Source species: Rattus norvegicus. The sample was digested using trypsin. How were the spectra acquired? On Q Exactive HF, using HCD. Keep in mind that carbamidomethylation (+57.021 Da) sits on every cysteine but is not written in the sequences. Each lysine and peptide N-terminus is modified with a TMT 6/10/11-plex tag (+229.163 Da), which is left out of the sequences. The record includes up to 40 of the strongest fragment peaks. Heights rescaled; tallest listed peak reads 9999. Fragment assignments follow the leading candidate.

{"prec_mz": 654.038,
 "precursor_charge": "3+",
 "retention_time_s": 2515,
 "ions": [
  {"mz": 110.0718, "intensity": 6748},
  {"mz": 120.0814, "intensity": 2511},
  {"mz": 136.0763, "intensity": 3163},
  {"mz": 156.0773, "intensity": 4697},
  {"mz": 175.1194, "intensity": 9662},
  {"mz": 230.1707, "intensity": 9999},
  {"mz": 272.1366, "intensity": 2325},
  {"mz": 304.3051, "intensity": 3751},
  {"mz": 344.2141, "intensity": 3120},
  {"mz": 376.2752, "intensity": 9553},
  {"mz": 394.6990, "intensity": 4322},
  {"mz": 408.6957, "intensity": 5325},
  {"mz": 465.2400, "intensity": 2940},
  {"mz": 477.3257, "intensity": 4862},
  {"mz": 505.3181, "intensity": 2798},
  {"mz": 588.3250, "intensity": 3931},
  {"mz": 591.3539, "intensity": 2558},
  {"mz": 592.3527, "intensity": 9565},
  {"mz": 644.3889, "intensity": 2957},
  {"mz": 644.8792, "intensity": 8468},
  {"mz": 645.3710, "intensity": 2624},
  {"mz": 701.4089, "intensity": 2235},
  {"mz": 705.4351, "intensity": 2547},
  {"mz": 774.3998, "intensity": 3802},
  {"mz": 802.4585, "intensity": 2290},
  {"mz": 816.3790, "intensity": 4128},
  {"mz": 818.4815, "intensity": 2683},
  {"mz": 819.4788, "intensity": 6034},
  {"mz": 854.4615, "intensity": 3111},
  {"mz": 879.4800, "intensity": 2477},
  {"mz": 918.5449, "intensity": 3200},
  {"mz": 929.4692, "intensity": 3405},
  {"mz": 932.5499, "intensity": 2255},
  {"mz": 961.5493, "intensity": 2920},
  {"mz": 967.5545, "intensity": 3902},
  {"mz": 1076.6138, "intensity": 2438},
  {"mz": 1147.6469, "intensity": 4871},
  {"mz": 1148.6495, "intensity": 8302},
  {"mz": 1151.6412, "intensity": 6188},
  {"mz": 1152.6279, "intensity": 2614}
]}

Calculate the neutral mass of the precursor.
Applying (m/z − 1.00728) × 3 yields 1959.092 Da.

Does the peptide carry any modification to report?
No reportable modification.

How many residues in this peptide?
It has 13 residues.

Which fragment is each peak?
110.0718 is imm(H), 136.0763 is imm(Y), 230.1707 is intact tag, 344.2141 is y4-H2O²⁺, 376.2752 is y1, 408.6957 is b5²⁺, 465.2400 is b6²⁺, 505.3181 is y2, 592.3527 is y3, 705.4351 is y4, 802.4585 is y5-NH3, 816.3790 is b5, 819.4788 is y5, 929.4692 is b6

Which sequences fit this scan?
HGDNYLVLNLSEK
Probability: 99%

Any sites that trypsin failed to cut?
None.

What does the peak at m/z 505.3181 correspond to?
Identity of m/z 505.3181: y2 - the last 2 residues (EK), charge 1+.